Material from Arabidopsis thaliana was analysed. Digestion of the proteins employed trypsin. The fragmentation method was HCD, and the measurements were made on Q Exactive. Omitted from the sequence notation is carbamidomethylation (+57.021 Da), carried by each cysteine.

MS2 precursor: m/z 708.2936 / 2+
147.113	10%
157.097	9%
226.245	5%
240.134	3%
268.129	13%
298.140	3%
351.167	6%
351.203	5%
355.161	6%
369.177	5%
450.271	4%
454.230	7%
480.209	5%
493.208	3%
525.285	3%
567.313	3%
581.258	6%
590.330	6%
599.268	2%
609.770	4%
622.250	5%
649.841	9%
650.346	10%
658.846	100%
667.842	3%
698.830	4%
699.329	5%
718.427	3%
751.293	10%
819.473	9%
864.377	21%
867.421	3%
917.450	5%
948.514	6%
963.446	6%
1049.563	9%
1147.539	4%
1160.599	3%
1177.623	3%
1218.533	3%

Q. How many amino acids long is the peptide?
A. Number of residues: 12.

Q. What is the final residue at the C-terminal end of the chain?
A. K, lysine.

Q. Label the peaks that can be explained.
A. {"147.11": "y1", "157.10": "b2", "355.16": "b4-H3PO4", "454.23": "b5-H3PO4", "493.21": "y4", "567.31": "b6-H3PO4", "581.26": "y10-H3PO4++", "609.77": "y11-H3PO4++", "622.25": "y5", "751.29": "y6", "864.38": "y7", "963.45": "y8", "1218.53": "y11-H3PO4"}

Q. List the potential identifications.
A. VGS[Phospho]EVLEECGEK (prob. 99%)

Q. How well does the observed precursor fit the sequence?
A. The expected m/z is 708.2916, making the error +2.8 ppm.

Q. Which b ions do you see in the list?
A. b2.

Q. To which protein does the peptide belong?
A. Aspartate--tRNA ligase 1, cytoplasmic (At4g26870, Q8H104), residues 2 to 13 (shared; other genes: 2).

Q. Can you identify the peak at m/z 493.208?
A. The signal at m/z 493.208 is annotated y4: the last 4 residues (CGEK), charge 1+.